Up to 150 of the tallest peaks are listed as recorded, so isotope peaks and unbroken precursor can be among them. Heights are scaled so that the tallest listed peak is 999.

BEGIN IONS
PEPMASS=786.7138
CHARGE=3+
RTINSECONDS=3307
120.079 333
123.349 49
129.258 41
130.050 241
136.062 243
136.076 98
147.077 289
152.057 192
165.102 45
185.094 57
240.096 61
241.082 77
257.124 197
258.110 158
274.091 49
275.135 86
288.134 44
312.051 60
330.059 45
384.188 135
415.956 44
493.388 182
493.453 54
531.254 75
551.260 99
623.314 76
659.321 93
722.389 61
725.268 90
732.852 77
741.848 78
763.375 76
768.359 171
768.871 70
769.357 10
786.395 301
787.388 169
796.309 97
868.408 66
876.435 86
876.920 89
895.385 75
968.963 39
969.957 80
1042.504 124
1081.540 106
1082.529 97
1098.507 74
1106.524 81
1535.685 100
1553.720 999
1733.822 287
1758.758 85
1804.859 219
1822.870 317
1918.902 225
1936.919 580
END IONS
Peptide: EIDDHDAVLRFNGAPTANFQQ 90%
Chemical formula: C102H152N30O35 | Explained intensity: 64% | Bonds covered: 9 of 20 | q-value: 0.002 | Taxon: Homo sapiens | Stretches of unproven order: E1-D6, L9-G13, P15-A17
Peak assignments: 120.08 (imm(F)), 130.05 (y1-NH3), 147.08 (y1), 257.12 (y2-H2O), 258.11 (y2-NH3), 275.14 (y2), 384.19 (int. PTAN), 531.25 (int. PTANF), 725.27 (b6), 732.85 (b13-H2O(2+)), 741.85 (b13(2+)), 768.36 (b14-H2O(2+)), 768.87 (b14-NH3(2+)), 796.31 (b7), 876.44 (y8), 895.39 (b8), 968.96 (b18(2+)), 1042.50 (b19(2+)), 1106.52 (b20(2+)), 1553.72 (b14), 1733.82 (b16-H2O), 1804.86 (b17-H2O), 1822.87 (b17), 1918.90 (b18-H2O), 1936.92 (b18)

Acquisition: The material is from Homo sapiens. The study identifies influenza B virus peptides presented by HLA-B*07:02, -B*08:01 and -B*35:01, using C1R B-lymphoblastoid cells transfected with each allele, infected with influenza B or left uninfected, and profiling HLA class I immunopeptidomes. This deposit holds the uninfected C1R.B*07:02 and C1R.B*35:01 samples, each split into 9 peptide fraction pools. Experimental condition: strain: C1R.B*35:01; material: B-lymphoblastoid cells; genotype: transfected with HLA-B*35:01; treatment: uninfected; extract: HLA class I peptides immunopurified with W6/32 antibody; fraction: pool 1. Protease: none. Measured on Q Exactive.